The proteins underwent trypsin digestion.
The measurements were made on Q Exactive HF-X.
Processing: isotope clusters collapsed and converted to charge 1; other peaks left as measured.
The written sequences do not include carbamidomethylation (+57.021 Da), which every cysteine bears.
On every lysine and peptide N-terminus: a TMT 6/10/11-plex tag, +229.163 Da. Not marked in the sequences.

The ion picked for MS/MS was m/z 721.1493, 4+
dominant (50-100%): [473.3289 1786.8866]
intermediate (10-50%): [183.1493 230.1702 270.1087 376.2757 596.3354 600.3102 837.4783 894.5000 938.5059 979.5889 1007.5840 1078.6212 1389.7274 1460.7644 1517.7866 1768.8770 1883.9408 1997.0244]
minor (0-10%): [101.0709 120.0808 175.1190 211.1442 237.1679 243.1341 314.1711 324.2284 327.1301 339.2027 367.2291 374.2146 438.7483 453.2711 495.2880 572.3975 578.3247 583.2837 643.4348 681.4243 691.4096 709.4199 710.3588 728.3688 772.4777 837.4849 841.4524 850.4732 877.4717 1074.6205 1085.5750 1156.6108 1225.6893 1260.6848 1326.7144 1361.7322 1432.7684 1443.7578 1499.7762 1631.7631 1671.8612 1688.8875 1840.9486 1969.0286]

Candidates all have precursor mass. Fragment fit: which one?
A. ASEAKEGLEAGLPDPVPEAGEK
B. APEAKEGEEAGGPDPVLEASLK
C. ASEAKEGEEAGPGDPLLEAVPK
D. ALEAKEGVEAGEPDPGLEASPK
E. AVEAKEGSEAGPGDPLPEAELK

Best fit: C

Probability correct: 0.99
Fragment annotation:
1786.8866 b14
473.3289 y2
1517.7866 b11
1460.7644 b10
1389.7274 b9
1997.0244 b16
270.1087 int PGD
376.2757 y1
183.1493 int PL-28
1768.8770 b14-18
230.1702 intact tag
1883.9408 b15
327.1301 int GPGD
1260.6848 b8
211.1442 int PL
1499.7762 b11-18
243.1341 int LE
572.3975 y3
1671.8612 b13
1074.6205 b6
1969.0286 a16
643.4348 y4
237.1679 y2^2
772.4777 y5
1361.7322 a9
453.2711 int PLLE
314.1711 int LEA
324.2284 int PLL
1432.7684 a10